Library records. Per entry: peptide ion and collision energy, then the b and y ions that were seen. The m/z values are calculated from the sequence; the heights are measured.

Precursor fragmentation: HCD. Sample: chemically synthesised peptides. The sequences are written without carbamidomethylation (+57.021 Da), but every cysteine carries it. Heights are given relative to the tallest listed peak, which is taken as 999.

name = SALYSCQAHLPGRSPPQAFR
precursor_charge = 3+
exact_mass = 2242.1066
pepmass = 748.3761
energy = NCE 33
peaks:
(159.0764 203) b2,
(175.1190 121) y1,
(272.1605 317) b3,
(556.8016 414) y10(2+),
(613.3436 219) y11(2+),
(681.8731 171) y12(2+),
(715.3886 72) y6,
(717.3917 201) y13(2+),
(721.3539 32) b13(2+),
(781.4210 176) y14(2+),
(861.4363 290) y15(2+),
(861.9227 319) b16(2+),
(904.9523 999) y16(2+),
(986.4839 603) y17(2+),
(1018.4411 54) b9,
(1043.0260 130) y18(2+)

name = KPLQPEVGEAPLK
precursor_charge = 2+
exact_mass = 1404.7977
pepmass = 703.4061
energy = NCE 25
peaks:
(147.1128 206) y1,
(226.1550 221) b2,
(260.1969 36) y2,
(339.2391 147) b3,
(357.2496 561) y3,
(428.2867 410) y4,
(467.2976 261) b4,
(470.2609 35) y9(2+),
(489.7664 28) b9(2+),
(525.2849 124) b10(2+),
(534.2902 17) y10(2+),
(557.3293 18) y5,
(564.3504 19) b5,
(573.8113 90) b11(2+),
(614.3508 113) y6,
(630.3533 35) b12(2+),
(639.3586 616) y12(2+),
(693.3930 53) b6,
(713.4192 97) y7,
(792.4614 60) b7,
(842.4618 27) y8,
(849.4828 18) b8,
(939.5146 999) y9,
(978.5255 268) b9,
(1049.5626 502) b10,
(1067.5731 177) y10,
(1180.6572 237) y11,
(1259.6995 169) b12,
(1277.7100 238) y12

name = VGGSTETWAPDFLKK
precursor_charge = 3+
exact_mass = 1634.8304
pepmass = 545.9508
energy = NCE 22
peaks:
(147.1128 27) y1,
(157.0972 150) b2,
(214.1186 30) b3,
(301.1506 18) b4,
(374.2236 93) y6(2+),
(388.2918 14) y3,
(409.7422 33) y7(2+),
(502.7818 20) y8(2+),
(553.3057 50) y9(2+),
(617.8270 16) y10(2+),
(632.2886 21) b7,
(668.3508 84) y11(2+),
(711.8668 41) y12(2+),
(740.3776 419) y13(2+),
(747.4399 151) y6,
(768.8883 999) y14(2+),
(818.4771 50) y7,
(1004.5564 21) y8

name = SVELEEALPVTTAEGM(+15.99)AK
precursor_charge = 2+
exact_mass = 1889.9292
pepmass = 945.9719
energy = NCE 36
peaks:
(147.1128 125) y1,
(187.1077 929) b2,
(218.1499 105) y2,
(316.1503 924) b3,
(365.1853 137) y3,
(422.2068 392) y4,
(429.2344 199) b4,
(551.2494 232) y5,
(558.2770 330) b5,
(622.2865 243) y6,
(687.3196 65) b6,
(723.3342 156) y7,
(758.3567 86) b7,
(824.3818 225) y8,
(1020.5031 999) y10,
(1133.5870 115) y11,
(1204.6241 86) y12,
(1269.6572 96) b12,
(1333.6667 68) y13

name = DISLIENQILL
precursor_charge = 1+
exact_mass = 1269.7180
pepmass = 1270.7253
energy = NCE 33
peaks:
(132.1019 5) y1,
(229.1183 301) b2,
(245.1860 34) y2,
(316.1503 576) b3,
(358.2700 15) y3,
(429.2344 999) b4,
(486.3286 16) y4,
(542.3184 569) b5,
(600.3715 12) y5,
(671.3610 220) b6,
(785.4039 123) b7,
(913.4625 394) b8,
(1026.5466 96) b9,
(1139.6306 5) b10

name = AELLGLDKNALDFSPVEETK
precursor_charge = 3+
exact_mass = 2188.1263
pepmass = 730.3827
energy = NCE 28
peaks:
(147.1128 74) y1,
(201.0870 99) b2,
(248.1605 147) y2,
(314.1711 770) b3,
(351.6871 299) y6(2+),
(377.2031 79) y3,
(395.2031 85) y7(2+),
(427.2551 169) b4,
(477.7664 80) b9(2+),
(484.2766 102) b5,
(506.2457 148) y4,
(513.2849 153) b10(2+),
(569.8270 26) b11(2+),
(597.3607 67) b6,
(605.3141 89) y5,
(627.3405 208) b12(2+),
(702.3668 999) y6,
(712.3876 131) b7,
(739.3803 50) y13(2+),
(744.3907 39) b14(2+),
(789.3989 503) y7,
(796.8937 93) y14(2+),
(840.4825 39) b8,
(842.4512 35) b16(2+),
(853.4358 107) y15(2+),
(881.9465 680) y16(2+),
(936.4673 435) y8,
(938.4885 430) y17(2+),
(954.5255 78) b9,
(1025.5626 329) b10,
(1051.4943 632) y9,
(1138.6466 68) b11,
(1164.5782 127) y10,
(1235.6154 58) y11,
(1253.6736 138) b12,
(1349.6583 59) y12

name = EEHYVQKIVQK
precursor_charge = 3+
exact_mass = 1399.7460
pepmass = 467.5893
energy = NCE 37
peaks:
(147.1128 999) y1,
(275.1714 303) y2,
(374.2398 572) y3,
(396.1514 509) b3,
(487.3239 299) y4,
(559.2147 294) b4,
(786.3417 149) b6